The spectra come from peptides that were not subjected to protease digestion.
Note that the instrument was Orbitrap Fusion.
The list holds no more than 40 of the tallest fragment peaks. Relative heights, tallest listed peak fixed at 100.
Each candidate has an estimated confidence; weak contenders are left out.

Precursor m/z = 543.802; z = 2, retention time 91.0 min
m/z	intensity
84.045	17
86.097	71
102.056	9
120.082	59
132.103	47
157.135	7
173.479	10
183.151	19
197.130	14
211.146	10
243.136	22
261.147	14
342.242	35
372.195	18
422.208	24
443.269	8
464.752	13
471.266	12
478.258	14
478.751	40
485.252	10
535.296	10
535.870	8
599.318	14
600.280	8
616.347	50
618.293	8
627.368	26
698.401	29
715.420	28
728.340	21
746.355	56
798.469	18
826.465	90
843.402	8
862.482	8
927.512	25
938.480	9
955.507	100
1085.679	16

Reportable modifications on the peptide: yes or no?
Yes, cyclisation to pyroglutamate on the N-terminus.

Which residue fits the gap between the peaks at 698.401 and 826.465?
With a residue mass of 128.059, glutamine (Q) matches the gap of 128.064.

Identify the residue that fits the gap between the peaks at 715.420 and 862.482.
The two peaks differ by 147.062; this matches phenylalanine (F), residue mass 147.068.

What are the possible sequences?
(-17.03)-QLFVRAQEL (prob. 99%)

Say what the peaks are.
- 84.05: a1
- 86.10: imm. L/I
- 102.06: imm. E
- 120.08: imm. F
- 132.10: y1
- 197.13: a2
- 243.14: y2-H2O
- 261.15: y2
- 372.20: b3
- 443.27: a4
- 471.27: b4
- 478.26: b8++
- 485.25: internal RAQE
- 535.30: parent-NH3++
- 599.32: y5-NH3
- 616.35: y5
- 627.37: b5
- 698.40: b6
- 715.42: y6
- 798.47: a7
- 826.47: b7
- 862.48: y7
- 927.51: a8
- 938.48: b8-NH3
- 955.51: b8

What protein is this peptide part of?
Ubiquitin-like FUBI-ribosomal protein eS30 fusion protein (FAU, P62861), residues 2 to 10.

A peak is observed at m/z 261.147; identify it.
At m/z 261.147 the ion is y2, which denotes the last 2 residues (EL), charge 1+.